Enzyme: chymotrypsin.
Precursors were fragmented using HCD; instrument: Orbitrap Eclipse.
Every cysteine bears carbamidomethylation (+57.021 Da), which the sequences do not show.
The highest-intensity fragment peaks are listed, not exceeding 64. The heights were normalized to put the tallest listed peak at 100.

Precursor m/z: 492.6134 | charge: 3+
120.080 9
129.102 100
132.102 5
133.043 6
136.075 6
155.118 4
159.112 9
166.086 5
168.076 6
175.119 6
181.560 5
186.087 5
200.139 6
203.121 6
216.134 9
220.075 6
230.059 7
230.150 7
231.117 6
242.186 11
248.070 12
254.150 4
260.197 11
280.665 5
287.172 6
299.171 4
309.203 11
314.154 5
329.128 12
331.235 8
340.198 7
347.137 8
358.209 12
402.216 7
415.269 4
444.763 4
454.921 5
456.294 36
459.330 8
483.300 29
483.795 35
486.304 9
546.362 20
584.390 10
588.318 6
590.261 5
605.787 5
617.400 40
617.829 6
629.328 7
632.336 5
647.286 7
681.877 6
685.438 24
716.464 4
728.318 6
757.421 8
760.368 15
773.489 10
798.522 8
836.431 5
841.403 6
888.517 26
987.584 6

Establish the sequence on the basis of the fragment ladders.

The neutral mass is 1474.818 Da for the 3+ precursor at m/z 492.6134.

From the C-terminus, the y series, with water plus one proton (19.018) as its origin:
y1 132.102: +113.084 = L/I
y2 260.197: +128.095 = K
y3 331.235: +71.038 = A
y4 459.330: +128.095 = K
y5 546.362: +87.032 = S
y6 617.400: +71.038 = A
y7 716.464: +99.064 = V
y8 773.489: +57.025 = G
y9 888.517: +115.028 = possibly D
y10 987.584: +99.067 = V
The whole peptide (MH+) lies 488.24 above the last y ion, matching an unresolved gap

We read the b series from the N-terminus, starting from a proton (1.007):
b2 242.186: +241.179 = perhaps K + L/I (order unknown)
b3 402.216: +160.030 = C(+57.02)
b5 588.318: +186.102 = perhaps S + V (order unknown)
b7 760.368: +172.050 = perhaps D + G (order unknown)

b 402.216 plus y 987.584 differs from the neutral mass plus two protons by 87.03 = S

What the steps support is {241.179}CSV{115.028}GVASKAKL; they leave the rest open. Leu and Ile weigh the same, so both are written L.

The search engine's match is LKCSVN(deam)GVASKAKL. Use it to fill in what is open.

241.179 Da is LK, whose residues add up to 241.179.
115.028 Da is N(deam), whose residues add up to 115.027.
Whole peptide: calculated 1474.818 Da, measured 1474.818.

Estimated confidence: 0.99
Annotated peaks: 132.102 [y1+]; 260.197 [y2+]; 331.235 [y3+]; 459.330 [y4+]; 546.362 [y5+]; 617.400 [y6+]; 309.203 [y6++]; 716.464 [y7+]; 773.489 [y8+]; 888.517 [y9+]; 444.763 [y9++]; 987.584 [y10+]; 617.829 [y12++]; 681.877 [y13++]; 454.921 [y13+++]; 242.186 [b2+]; 402.216 [b3+]; 588.318 [b5+]; 760.368 [b7+]; 287.172 [int. ASK]; 329.128 [int. CSV-H2O]; 347.137 [int. CSV]; 358.209 [int. ASKA]; 415.269 [int. SKAK]; 133.043 [imm C(cam)]